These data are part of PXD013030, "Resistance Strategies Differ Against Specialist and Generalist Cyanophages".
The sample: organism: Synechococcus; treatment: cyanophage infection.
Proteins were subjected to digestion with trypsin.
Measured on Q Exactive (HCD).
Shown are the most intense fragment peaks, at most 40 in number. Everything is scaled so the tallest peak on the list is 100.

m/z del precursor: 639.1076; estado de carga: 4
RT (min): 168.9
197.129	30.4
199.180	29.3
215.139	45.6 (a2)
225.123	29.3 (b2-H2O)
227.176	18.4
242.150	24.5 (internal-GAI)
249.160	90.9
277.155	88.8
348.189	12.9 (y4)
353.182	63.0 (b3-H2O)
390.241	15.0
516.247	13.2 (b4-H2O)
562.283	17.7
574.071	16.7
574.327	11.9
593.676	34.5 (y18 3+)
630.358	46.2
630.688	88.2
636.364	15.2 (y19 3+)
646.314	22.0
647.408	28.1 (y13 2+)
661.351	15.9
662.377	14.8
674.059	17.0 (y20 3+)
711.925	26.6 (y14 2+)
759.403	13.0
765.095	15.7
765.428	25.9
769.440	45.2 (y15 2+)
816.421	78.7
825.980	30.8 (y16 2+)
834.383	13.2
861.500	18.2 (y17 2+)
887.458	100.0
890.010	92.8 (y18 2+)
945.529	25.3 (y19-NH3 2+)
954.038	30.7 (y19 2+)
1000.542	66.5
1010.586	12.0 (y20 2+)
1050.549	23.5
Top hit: ELQYLQGAIDEPKRPLAAIVGGSK
How sure: 90%
Modifications: none
Elemental formula: C114H189N31O35
Precursor mass error: +2.0 ppm
Explained intensity: 40%
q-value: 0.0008
Observed mass: 2552.401 Da